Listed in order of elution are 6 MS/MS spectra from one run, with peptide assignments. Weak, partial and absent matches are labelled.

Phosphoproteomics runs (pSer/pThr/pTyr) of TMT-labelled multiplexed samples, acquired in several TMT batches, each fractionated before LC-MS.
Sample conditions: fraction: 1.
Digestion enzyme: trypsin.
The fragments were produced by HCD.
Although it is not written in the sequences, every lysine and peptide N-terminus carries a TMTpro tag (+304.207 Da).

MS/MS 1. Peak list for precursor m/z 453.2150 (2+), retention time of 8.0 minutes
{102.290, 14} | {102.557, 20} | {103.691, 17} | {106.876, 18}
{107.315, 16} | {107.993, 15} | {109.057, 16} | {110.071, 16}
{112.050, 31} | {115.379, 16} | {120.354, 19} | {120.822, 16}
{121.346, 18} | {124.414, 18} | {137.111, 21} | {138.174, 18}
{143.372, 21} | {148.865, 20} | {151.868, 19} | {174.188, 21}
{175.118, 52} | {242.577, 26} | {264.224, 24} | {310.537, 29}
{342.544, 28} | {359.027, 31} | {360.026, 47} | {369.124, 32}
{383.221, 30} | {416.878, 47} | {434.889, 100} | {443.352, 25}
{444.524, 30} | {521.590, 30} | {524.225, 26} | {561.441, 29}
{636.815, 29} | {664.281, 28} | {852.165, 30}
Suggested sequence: no peptide assigned

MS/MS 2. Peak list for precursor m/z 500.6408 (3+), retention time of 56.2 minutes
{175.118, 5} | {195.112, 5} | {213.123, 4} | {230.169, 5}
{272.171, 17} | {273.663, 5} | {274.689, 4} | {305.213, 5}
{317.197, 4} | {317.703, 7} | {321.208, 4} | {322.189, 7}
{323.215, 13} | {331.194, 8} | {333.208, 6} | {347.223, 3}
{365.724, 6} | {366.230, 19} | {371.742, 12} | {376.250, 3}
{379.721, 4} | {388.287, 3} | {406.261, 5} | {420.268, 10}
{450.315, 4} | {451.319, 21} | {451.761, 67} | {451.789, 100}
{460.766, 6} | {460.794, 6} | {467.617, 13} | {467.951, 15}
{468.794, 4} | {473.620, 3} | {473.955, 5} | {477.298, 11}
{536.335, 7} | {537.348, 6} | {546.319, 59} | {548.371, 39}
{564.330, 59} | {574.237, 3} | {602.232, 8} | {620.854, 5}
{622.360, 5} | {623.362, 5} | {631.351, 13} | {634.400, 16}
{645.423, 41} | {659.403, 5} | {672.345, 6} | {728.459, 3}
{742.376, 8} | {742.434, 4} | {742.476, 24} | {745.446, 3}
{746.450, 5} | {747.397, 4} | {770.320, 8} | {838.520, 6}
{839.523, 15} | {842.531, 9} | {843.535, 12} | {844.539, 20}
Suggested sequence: TASPPPPPK
Certainty: 0.99
Mods: only the fixed ones; Error: +0.1 ppm; Order not shown by the fragments: none
Identified fragments:
274.689 → y2 2+
305.213 → tag ion
323.215 → y3 2+
371.742 → y4 2+
406.261 → b1
420.268 → y5 2+
451.319 → y1
468.794 → y6 2+
477.298 → b2
536.335 → a3
546.319 → b3-H2O
548.371 → y2
564.330 → b3
645.423 → y3
742.476 → y4
839.523 → y5

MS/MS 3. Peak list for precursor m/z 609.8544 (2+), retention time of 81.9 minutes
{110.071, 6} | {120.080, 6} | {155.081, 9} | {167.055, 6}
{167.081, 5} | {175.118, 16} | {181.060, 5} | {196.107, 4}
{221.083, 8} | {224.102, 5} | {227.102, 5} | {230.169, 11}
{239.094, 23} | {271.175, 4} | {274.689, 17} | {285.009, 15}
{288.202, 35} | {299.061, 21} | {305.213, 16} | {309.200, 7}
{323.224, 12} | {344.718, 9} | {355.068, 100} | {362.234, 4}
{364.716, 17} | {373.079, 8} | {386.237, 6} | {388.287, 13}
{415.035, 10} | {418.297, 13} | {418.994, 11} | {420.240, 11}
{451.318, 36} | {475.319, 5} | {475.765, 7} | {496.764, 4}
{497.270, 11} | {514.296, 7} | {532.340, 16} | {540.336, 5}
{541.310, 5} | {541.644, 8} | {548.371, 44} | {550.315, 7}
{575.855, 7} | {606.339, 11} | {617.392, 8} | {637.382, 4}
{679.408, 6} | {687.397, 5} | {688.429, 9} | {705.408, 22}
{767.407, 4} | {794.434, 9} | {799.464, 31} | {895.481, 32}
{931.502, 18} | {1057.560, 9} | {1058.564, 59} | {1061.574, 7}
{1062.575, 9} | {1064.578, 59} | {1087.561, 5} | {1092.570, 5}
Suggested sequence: DVSVPELR
Certainty: 0.95
Mods: only the fixed ones; Error: +0.2 ppm; Order not shown by the fragments: V2-S3, P5-E6
Identified fragments:
175.118 → y1
271.175 → y2-NH3
288.202 → y2
305.213 → tag ion
420.240 → b1
497.270 → y4-NH3
514.296 → y4
606.339 → b3
687.397 → b4-H2O
705.408 → b4
799.464 → y7
931.502 → b6

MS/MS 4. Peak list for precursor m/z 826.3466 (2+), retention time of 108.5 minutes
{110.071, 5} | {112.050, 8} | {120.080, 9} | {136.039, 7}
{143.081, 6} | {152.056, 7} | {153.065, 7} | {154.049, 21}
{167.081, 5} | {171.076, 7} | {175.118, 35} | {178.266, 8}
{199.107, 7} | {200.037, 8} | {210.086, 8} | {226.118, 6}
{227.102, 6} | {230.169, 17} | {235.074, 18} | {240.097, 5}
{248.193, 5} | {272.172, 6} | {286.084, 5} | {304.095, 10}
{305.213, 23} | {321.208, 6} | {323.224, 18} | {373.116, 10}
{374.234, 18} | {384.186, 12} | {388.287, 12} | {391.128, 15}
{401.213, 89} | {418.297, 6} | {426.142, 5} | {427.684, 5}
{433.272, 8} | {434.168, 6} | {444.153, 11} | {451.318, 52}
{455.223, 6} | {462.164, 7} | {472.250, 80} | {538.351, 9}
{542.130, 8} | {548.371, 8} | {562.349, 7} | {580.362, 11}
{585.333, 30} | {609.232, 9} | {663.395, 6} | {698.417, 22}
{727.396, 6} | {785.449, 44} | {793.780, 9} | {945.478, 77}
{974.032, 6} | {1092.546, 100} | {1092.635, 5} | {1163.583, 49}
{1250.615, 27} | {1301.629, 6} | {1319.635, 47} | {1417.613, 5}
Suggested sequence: unknown

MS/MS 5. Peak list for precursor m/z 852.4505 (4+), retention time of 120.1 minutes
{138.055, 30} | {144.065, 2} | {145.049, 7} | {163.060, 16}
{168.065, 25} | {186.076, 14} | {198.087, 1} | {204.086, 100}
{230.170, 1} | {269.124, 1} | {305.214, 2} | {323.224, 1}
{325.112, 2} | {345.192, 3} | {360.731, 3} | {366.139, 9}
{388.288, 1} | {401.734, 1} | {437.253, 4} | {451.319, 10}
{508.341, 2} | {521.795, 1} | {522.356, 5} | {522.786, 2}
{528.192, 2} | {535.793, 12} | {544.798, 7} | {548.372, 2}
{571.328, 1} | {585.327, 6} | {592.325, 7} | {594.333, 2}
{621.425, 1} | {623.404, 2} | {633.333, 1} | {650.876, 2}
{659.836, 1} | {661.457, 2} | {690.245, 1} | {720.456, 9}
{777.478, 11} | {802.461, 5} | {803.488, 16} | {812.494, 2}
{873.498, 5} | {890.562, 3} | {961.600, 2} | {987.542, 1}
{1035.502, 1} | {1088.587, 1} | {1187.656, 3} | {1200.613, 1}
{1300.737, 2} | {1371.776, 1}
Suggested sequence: SAEPLANTVLASETEEEGNAQALGPTAK
Certainty: 0.99
Mods: only the fixed ones; Error: -0.9 ppm; Order not shown by the fragments: S1-E3, P4-L5, S12-Q21
Identified fragments:
305.214 → tag ion
360.731 → y4 2+
451.319 → y1
522.356 → y2
592.325 → b3
623.404 → y3
720.456 → y4
777.478 → y5
802.461 → b5
873.498 → b6
890.562 → y6
961.600 → y7
987.542 → b7
1088.587 → b8
1187.656 → b9
1300.737 → b10
1371.776 → b11

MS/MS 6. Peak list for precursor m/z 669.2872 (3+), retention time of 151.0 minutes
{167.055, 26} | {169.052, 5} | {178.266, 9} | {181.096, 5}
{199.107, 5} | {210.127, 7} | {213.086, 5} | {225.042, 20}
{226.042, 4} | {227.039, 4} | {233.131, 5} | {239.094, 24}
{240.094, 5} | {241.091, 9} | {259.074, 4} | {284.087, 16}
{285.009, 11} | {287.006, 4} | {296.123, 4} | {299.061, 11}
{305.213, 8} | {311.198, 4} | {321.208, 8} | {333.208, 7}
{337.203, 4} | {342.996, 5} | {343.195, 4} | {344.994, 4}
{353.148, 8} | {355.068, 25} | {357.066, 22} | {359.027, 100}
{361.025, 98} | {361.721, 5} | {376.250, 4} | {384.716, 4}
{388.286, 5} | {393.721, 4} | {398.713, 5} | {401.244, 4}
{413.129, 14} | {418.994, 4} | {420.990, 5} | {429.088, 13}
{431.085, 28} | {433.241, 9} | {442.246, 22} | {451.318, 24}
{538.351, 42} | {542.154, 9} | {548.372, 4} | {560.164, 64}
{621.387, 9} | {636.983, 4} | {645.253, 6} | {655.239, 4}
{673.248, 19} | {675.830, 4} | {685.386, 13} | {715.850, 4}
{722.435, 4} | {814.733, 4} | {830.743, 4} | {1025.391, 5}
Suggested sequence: not identified